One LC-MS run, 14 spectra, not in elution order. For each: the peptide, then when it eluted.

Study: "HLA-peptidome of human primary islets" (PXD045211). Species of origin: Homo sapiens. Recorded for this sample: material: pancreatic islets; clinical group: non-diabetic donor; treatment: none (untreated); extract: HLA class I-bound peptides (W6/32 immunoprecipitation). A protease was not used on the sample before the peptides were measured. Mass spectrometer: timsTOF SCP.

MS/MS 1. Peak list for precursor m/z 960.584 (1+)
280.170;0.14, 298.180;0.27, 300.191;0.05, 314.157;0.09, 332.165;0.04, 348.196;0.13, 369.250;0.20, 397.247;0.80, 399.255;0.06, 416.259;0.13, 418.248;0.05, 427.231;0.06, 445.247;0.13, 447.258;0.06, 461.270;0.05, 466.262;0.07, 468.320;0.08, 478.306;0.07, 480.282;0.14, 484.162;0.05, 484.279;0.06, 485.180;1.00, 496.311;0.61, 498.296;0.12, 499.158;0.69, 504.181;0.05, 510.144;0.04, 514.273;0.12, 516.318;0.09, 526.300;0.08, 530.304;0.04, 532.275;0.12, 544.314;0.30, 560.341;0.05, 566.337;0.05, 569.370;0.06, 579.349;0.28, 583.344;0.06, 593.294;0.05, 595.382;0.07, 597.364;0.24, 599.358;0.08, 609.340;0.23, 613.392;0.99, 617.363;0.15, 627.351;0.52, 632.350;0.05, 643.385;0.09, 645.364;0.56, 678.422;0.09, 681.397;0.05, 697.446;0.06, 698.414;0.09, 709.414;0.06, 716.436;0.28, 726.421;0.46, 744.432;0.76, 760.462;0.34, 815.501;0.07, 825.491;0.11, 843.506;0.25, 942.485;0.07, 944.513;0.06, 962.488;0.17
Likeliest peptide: SLFIVPSVV (98%)
Peaks accounted for: 348.20 b3, 397.25 int(IVPS), 461.27 b4, 560.34 b5, 595.38 y6-H2O, 613.39 y6, 716.44 a7, 726.42 b7-H2O, 744.43 b7, 760.46 y7, 815.50 a8, 825.49 b8-H2O, 843.51 b8
RT (min): 71.8

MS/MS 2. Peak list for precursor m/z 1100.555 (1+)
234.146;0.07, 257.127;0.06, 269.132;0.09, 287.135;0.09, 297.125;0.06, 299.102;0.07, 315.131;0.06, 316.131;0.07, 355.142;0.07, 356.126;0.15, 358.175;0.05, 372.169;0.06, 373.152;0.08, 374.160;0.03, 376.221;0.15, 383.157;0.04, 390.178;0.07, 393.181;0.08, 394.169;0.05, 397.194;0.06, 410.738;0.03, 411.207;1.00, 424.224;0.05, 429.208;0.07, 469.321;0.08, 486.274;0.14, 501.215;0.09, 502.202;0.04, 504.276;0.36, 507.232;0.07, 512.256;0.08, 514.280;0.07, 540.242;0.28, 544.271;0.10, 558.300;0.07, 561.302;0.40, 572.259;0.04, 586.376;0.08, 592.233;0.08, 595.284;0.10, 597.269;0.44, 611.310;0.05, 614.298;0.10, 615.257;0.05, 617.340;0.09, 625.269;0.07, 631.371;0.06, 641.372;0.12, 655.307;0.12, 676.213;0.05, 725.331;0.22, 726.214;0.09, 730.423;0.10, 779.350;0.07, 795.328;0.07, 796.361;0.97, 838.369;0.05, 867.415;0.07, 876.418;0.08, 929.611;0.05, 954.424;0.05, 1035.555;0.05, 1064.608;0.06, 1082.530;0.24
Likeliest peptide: (-17.03)-QLWEGQAASK (99%)
Peaks accounted for: 234.15 y2, 257.13 int(GQA), 297.13 int(EGQ-H2O), 315.13 int(EGQ), 316.13 int(WE), 355.14 int(WEG-H2O), 358.18 int(QAAS), 373.15 int(WEG), 374.16 int(WEG) 13C, 376.22 y4, 411.21 b3, 429.21 int(LWE), 486.27 y5-H2O, 501.22 int(WEGQ), 504.28 y5, 512.26 a4, 540.24 b4, 544.27 y6-NH3, 561.30 y6, 597.27 b5, 725.33 b6, 779.35 b7-NH3, 796.36 b7, 867.42 b8, 876.42 y8, 954.42 b9, 1082.53 p-H2O
RT (min): 41.5

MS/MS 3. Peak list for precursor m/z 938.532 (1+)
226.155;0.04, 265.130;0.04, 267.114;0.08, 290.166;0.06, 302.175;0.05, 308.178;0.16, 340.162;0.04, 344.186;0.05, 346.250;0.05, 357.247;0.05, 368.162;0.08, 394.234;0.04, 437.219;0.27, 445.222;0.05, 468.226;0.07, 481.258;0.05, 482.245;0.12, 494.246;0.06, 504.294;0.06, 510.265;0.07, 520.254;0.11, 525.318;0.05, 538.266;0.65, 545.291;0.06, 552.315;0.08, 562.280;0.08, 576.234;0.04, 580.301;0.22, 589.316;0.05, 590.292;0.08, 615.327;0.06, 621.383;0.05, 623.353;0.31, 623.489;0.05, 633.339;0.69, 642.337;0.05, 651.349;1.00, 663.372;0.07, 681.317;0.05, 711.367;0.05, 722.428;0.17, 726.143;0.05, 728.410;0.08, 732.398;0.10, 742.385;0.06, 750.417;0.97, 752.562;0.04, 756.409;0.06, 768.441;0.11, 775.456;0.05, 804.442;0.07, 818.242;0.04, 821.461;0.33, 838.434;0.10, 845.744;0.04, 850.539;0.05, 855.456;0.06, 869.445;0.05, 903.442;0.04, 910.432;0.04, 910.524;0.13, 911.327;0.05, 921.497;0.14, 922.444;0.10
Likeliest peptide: AVHETLVAV (99%)
Peaks accounted for: 267.11 int(HE), 308.18 b3, 344.19 int(ETL), 368.16 int(HET), 437.22 b4, 510.27 a5, 520.25 b5-H2O, 538.27 b5, 623.35 a6, 633.34 b6-H2O, 651.35 b6, 722.43 a7, 732.40 b7-H2O, 750.42 b7, 768.44 y7, 821.46 b8, 921.50 p-NH3
RT (min): 33.0

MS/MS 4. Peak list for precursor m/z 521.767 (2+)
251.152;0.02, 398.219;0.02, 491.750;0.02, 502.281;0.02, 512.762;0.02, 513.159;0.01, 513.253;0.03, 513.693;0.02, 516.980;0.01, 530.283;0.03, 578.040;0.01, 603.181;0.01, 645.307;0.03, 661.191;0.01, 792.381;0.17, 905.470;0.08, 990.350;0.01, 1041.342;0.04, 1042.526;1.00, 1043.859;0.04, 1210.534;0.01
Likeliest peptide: HLFDFAHR (99%)
Peaks accounted for: 251.15 b2, 398.22 b3, 512.76 p-H2O++, 513.25 b4, 530.28 y4, 645.31 y5, 792.38 y6, 905.47 y7, 1042.53 p
RT (min): 40.0

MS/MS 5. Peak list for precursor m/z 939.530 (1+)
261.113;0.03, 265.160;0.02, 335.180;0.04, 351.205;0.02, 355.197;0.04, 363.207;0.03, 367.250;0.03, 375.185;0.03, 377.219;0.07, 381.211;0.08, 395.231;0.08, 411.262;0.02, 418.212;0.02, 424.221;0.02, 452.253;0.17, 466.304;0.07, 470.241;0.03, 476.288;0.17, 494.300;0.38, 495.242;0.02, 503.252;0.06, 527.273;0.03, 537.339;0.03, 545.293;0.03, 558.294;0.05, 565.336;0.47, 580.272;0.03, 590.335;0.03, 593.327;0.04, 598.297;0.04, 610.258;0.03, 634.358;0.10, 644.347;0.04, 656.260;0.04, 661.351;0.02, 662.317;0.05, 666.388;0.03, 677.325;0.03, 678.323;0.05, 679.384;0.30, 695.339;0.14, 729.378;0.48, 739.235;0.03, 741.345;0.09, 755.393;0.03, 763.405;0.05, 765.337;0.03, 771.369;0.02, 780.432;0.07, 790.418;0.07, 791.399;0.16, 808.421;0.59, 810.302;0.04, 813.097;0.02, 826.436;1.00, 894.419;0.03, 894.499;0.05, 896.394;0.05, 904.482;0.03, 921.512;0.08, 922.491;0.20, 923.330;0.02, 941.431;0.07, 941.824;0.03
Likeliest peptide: LPPSVANEL (99%)
Peaks accounted for: 355.20 int(PSVA), 375.19 y3, 377.22 b4-H2O, 381.21 int(PPSV), 395.23 b4, 452.25 int(PPSVA), 466.30 a5, 476.29 b5-H2O, 494.30 b5, 537.34 a6, 545.29 y5, 565.34 b6, 679.38 b7, 729.38 y7, 780.43 a8, 790.42 b8-H2O, 791.40 b8-NH3, 808.42 b8, 826.44 y8, 921.51 p-H2O, 922.49 p-NH3
RT (min): 44.6

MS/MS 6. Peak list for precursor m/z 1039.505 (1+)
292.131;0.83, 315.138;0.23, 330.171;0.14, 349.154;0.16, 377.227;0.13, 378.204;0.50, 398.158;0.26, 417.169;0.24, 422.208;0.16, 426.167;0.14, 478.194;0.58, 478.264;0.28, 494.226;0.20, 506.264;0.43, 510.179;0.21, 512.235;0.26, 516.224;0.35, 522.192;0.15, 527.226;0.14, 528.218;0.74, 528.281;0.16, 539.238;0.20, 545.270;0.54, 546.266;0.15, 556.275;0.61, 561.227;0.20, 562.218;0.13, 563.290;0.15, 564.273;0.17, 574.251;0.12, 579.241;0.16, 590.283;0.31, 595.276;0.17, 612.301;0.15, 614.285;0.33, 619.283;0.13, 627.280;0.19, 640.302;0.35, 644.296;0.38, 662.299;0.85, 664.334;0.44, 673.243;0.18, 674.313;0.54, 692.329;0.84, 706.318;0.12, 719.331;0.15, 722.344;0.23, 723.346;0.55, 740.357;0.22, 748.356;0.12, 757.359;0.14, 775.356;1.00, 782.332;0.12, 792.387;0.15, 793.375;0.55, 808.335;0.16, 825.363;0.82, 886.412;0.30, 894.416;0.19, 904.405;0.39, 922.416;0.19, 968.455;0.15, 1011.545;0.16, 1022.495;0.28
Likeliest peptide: TLYQGETEV (99%)
Peaks accounted for: 292.13 int(YQ), 330.17 y3-H2O, 349.15 int(YQG), 378.20 b3, 417.17 int(GETE), 478.19 int(YQGE), 478.26 a4, 506.26 b4, 516.22 y5-H2O, 545.27 b5-H2O, 546.27 b5-NH3, 563.29 b5, 644.30 y6-H2O, 662.30 y6, 664.33 a6, 674.31 b6-H2O, 692.33 b6, 775.36 b7-H2O, 793.38 b7, 808.34 y7-NH3, 825.36 y7, 894.42 a8, 904.41 b8-H2O, 922.42 b8
RT (min): 34.0

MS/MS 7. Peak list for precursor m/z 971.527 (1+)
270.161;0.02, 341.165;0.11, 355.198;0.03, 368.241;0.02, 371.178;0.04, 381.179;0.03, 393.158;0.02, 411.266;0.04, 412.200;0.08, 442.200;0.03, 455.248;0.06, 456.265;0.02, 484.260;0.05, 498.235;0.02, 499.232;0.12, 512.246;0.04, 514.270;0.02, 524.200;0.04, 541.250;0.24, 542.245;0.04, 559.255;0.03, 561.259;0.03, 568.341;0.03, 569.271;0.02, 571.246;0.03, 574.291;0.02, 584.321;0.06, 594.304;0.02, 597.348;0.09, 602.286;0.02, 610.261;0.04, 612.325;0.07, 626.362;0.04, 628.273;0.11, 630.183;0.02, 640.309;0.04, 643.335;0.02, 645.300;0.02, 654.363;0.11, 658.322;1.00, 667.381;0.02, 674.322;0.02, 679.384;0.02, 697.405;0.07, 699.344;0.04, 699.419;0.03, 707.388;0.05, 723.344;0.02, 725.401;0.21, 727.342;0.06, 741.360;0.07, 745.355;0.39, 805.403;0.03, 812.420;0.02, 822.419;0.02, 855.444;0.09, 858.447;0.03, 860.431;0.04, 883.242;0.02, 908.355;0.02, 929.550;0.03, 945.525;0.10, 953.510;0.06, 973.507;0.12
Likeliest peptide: ILSPWGAEV (99%)
Peaks accounted for: 341.17 int(PWG), 371.18 int(SPW), 411.27 b4, 412.20 int(PWGA), 484.26 int(LSPW), 541.25 int(PWGAE), 542.25 int(PWGAE) 13C, 561.26 y5, 597.35 b5, 626.36 a6, 640.31 y6-H2O, 654.36 b6, 658.32 y6, 697.41 a7, 707.39 b7-H2O, 725.40 b7, 727.34 y7-H2O, 745.36 y7, 858.45 y8, 953.51 p-H2O
RT (min): 58.8

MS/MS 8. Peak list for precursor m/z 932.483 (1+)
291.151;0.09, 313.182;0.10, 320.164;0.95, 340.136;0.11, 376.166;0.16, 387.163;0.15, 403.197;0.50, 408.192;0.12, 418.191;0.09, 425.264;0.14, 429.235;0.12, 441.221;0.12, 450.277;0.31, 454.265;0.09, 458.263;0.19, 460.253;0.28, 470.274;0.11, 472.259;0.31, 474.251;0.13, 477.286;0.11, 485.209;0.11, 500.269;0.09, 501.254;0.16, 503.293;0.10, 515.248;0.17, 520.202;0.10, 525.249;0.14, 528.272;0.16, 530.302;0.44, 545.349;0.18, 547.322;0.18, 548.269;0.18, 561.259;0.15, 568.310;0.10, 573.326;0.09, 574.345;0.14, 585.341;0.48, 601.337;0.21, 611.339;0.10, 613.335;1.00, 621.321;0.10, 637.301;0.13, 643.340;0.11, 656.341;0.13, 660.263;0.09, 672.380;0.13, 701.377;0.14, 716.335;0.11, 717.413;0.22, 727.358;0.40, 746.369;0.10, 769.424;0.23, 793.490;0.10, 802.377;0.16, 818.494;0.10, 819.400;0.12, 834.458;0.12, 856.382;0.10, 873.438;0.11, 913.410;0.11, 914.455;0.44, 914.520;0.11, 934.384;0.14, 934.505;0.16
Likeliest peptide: YPAAPLPGF (99%)
Peaks accounted for: 320.16 y3, 403.20 b4, 450.28 int(PAAPL), 472.26 a5, 500.27 b5, 530.30 y5, 547.32 int(PAAPLP), 585.34 a6, 601.34 y6, 613.34 b6, 672.38 y7, 769.42 y8, 914.46 p-H2O
RT (min): 58.4

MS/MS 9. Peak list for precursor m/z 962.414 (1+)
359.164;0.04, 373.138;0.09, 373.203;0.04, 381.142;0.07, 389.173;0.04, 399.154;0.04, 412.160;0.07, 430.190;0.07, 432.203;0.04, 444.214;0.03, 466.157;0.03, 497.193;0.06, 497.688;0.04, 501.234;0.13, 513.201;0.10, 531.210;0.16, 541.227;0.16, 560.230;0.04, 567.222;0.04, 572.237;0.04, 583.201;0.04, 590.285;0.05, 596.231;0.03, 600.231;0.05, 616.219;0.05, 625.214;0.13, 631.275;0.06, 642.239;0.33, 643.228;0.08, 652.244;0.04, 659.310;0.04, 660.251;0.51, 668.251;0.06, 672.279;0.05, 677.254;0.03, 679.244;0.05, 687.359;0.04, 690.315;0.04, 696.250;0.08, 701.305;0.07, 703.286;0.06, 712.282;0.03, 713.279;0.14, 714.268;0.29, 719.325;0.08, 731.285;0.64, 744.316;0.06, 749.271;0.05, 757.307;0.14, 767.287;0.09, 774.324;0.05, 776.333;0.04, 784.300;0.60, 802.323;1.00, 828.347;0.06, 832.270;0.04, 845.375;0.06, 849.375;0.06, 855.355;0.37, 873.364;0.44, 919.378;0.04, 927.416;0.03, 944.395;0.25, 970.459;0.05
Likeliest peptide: NEEGTEAAAA (99%)
Peaks accounted for: 359.16 int(GTEA), 373.14 b3, 432.20 y5, 513.20 b5-H2O, 531.21 b5, 590.29 y7, 642.24 b6-H2O, 643.23 b6-NH3, 660.25 b6, 701.31 y8-H2O, 703.29 a7, 713.28 b7-H2O, 714.27 b7-NH3, 719.33 y8, 731.29 b7, 774.32 a8, 784.30 b8-H2O, 802.32 b8, 845.38 a9, 855.36 b9-H2O, 873.36 b9, 944.40 p-H2O
RT (min): 26.8

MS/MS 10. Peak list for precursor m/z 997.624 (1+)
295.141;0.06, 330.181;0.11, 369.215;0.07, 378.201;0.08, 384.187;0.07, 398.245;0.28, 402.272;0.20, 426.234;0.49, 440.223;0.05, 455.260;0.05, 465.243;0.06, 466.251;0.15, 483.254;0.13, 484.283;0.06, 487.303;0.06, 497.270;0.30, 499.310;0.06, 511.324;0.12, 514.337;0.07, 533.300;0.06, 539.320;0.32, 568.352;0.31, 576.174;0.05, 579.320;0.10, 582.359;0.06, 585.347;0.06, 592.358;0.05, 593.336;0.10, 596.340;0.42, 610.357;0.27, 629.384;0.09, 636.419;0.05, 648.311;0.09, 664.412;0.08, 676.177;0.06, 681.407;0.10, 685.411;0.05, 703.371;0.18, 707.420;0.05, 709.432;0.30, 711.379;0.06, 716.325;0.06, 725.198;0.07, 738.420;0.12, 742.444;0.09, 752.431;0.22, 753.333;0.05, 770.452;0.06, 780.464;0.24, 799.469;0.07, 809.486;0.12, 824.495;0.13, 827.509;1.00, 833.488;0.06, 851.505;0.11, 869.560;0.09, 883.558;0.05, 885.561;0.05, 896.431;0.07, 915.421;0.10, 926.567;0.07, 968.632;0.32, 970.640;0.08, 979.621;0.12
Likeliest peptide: AVPTNIIAAK (99%)
Peaks accounted for: 369.22 b4, 402.27 y4, 426.23 int(PTNI), 455.26 a5, 465.24 b5-H2O, 483.25 b5, 539.32 int(PTNII), 568.35 a6, 579.32 b6-NH3, 596.34 b6, 610.36 int(PTNIIA), 629.38 y6, 709.43 b7, 780.46 b8, 809.49 y8-H2O, 827.51 y8, 833.49 b9-H2O, 851.51 b9, 926.57 y9, 979.62 p-H2O
RT (min): 30.7

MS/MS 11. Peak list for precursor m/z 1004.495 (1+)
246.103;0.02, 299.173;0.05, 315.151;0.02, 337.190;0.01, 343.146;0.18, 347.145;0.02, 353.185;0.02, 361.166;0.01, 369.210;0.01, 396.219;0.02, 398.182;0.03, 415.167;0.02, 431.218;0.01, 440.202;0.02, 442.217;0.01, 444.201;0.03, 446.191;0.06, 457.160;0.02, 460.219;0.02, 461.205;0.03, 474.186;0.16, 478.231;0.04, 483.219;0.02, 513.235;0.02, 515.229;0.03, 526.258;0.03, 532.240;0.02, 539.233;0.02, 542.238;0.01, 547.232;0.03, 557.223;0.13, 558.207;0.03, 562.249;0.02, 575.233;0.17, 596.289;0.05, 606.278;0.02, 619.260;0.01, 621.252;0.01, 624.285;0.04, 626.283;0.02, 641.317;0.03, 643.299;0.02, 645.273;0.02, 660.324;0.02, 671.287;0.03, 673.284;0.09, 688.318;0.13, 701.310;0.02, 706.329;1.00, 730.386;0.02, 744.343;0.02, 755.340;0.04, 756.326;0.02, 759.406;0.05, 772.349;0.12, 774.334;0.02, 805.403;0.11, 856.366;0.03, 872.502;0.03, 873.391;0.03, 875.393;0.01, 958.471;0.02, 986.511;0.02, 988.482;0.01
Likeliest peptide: AQVPMNMTI (99%)
Peaks accounted for: 299.17 b3, 343.15 int(PMN), 347.15 int(NMT), 396.22 b4, 442.22 int(VPMN), 460.22 y4-H2O, 461.21 y4-NH3, 474.19 int(PMNM), 478.23 y4, 575.23 int(PMNMT), 624.29 b6-NH3, 641.32 b6, 688.32 y6-H2O, 706.33 y6, 755.34 b7-NH3, 772.35 b7, 805.40 y7, 856.37 b8-NH3, 873.39 b8, 986.51 p-H2O
RT (min): 50.7

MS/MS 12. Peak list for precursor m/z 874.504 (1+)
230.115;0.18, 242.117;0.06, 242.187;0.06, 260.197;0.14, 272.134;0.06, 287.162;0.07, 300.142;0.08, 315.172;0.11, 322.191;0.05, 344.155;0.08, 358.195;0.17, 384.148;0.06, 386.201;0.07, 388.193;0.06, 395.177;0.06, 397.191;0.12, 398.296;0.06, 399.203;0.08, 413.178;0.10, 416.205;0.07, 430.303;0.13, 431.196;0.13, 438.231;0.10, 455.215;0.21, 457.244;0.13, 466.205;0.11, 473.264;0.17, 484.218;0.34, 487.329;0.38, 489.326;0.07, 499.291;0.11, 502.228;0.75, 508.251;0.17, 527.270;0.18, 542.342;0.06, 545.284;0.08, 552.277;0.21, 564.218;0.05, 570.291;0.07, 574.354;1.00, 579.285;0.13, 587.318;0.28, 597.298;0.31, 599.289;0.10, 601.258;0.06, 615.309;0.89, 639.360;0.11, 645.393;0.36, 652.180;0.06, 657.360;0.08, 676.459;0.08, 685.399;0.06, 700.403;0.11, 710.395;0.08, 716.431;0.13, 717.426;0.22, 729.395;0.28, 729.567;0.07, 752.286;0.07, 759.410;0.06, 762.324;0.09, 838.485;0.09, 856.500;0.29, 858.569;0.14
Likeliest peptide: SAAASGGLLK (99%)
Peaks accounted for: 230.12 b3, 242.19 y2-H2O, 260.20 y2, 315.17 int(SGGL), 430.30 y4, 484.22 b7-H2O, 487.33 y5, 502.23 b7, 574.35 y6, 587.32 a8, 597.30 b8-H2O, 615.31 b8, 645.39 y7, 710.40 b9-H2O, 716.43 y8, 856.50 p-H2O
RT (min): 20.3

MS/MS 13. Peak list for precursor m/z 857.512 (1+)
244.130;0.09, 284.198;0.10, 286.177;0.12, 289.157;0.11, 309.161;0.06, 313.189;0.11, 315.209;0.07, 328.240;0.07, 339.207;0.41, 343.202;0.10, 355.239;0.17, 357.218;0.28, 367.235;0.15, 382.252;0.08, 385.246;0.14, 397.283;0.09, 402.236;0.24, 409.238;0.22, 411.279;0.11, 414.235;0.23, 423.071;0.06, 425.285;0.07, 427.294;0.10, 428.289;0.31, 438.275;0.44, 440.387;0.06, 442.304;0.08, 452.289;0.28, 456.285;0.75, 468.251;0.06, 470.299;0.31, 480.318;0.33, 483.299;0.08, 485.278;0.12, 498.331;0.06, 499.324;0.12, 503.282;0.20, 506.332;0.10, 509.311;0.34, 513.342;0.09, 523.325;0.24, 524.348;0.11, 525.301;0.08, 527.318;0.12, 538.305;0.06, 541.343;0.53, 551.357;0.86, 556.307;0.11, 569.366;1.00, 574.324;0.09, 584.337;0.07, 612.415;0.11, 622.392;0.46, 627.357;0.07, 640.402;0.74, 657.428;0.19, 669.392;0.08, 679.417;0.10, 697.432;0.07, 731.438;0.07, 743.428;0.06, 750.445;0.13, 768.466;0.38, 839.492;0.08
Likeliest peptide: VLAATLAQA (95%)
Peaks accounted for: 244.13 int(AAT), 284.20 b3, 286.18 int(ATL), 289.16 y3, 313.19 int(LAQ), 355.24 b4, 357.22 int(LAAT), 402.24 y4, 414.24 int(TLAQ), 428.29 a5, 438.28 b5-H2O, 456.29 b5, 485.28 y5-H2O, 503.28 y5, 551.36 b6-H2O, 556.31 y6-H2O, 569.37 b6, 574.32 y6, 612.42 a7, 622.39 b7-H2O, 627.36 y7-H2O, 640.40 b7, 750.45 b8-H2O, 768.47 b8, 839.49 p-H2O
RT (min): 39.5

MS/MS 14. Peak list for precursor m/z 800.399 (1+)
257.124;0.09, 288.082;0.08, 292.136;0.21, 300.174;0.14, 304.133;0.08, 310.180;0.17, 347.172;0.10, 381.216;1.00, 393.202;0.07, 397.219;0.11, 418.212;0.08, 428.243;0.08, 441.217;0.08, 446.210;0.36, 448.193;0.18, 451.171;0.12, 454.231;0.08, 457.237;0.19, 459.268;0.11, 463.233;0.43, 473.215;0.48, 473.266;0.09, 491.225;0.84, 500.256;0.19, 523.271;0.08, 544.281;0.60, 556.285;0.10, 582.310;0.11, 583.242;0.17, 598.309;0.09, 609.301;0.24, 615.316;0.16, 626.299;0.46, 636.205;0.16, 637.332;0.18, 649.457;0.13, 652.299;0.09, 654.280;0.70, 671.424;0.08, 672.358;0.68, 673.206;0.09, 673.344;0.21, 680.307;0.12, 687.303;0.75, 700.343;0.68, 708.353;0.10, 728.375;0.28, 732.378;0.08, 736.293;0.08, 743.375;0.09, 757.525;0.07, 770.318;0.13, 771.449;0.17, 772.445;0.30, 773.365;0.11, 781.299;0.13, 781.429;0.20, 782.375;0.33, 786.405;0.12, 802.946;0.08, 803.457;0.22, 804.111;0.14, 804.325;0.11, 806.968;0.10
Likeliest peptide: GAGAYAYK (99%)
Peaks accounted for: 257.12 b4, 310.18 y2, 381.22 y3, 463.23 a6, 473.22 b6-H2O, 491.23 b6, 544.28 y4, 615.32 y5, 626.30 a7, 654.28 b7, 743.38 y7, 782.38 p-H2O
RT (min): 20.7